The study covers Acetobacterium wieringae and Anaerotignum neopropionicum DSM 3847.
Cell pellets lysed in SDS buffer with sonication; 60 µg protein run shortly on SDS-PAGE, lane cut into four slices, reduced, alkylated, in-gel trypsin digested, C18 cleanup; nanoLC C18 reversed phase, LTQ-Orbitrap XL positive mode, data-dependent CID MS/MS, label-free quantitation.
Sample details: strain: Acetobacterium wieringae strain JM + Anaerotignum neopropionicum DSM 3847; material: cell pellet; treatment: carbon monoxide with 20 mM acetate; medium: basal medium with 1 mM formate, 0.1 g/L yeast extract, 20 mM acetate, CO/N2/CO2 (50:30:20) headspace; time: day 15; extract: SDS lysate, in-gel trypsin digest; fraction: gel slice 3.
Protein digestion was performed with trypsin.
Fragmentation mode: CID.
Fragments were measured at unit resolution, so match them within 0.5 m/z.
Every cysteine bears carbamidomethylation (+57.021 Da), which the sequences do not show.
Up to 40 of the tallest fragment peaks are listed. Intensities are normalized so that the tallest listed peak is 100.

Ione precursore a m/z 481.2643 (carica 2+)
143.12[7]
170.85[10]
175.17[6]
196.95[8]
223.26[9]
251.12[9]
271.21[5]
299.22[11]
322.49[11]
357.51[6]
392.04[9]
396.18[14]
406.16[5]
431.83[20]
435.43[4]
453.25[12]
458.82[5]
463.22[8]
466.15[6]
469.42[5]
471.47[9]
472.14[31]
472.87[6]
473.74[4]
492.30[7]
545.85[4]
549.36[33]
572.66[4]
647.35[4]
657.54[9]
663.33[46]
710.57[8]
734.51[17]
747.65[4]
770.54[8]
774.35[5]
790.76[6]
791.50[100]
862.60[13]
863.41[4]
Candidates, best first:
  VAGANGGLFR - confident, 99%
Modifications: none; Neutral mass: 960.514 Da; Residues whose order the peaks leave open: none
Explained peaks:
* 175.17 = y1
* 322.49 = y2
* 435.43 = y3
* 492.30 = y4
* 549.36 = y5
* 663.33 = y6
* 734.51 = y7
* 791.50 = y8
* 862.60 = y9
* 431.83 = y9 2+
* 299.22 = b4
* 774.35 = y8-NH3
* 453.25 = b6-NH3
* 770.54 = b9-NH3
* 143.12 = a2
* 271.21 = a4
* 396.18 = b5-NH3 or y8 2+
* 472.14 = precursor-H2O 2+
* 863.41 = y9 13C